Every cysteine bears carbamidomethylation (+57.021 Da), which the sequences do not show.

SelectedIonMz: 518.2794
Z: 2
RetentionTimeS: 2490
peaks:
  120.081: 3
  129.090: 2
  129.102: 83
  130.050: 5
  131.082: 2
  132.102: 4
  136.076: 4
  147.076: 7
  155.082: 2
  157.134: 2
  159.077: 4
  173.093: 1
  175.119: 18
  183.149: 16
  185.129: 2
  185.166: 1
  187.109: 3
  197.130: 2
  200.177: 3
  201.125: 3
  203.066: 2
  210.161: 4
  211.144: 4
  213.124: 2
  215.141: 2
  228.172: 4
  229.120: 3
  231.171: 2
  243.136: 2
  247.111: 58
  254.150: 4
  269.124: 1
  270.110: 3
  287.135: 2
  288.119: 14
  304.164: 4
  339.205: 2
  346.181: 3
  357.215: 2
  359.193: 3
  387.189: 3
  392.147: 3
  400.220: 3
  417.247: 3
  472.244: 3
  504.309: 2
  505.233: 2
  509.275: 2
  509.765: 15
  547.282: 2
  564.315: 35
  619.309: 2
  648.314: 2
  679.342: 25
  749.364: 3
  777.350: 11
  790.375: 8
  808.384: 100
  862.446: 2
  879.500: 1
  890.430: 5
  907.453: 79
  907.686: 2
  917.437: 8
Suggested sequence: KVEDFLER
Confidence: near certain
Modified residues: none | Error: +4.4 ppm | Matched intensity: 56% | Organism: Danio rerio | Termini: one end was not made by the enzyme | Residues whose order the peaks leave open: none
Fragment matches:
| m/z | ion |
|---|---|
| 120.081 | imm. F |
| 175.119 | y(1) |
| 200.177 | a(2) |
| 201.125 | VE-28 internal |
| 210.161 | b(2)-18 |
| 211.144 | b(2)-17 |
| 215.141 | LE-28 internal |
| 228.172 | b(2) |
| 229.120 | VE internal |
| 243.136 | LE internal |
| 287.135 | y(2)-17 |
| 304.164 | y(2) |
| 339.205 | b(3)-18 |
| 357.215 | b(3) |
| 392.147 | EDF internal |
| 400.220 | y(3)-17 |
| 417.247 | y(3) |
| 472.244 | b(4) |
| 505.233 | EDFL internal |
| 509.275 | precursor-18^2 |
| 509.765 | precursor-17^2 |
| 564.315 | y(4) |
| 619.309 | b(5) |
| 679.342 | y(5) |
| 790.375 | y(6)-18 |
| 808.384 | y(6) |
| 890.430 | y(7)-17 |
| 907.453 | y(7) |

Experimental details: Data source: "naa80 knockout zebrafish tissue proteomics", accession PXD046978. The origin of the sample is Danio rerio. Sample details: material: gut; genotype: wild type. The peptides result from digestion with trypsin. Mass spectrometer Orbitrap Exploris 480, fragmentation HCD.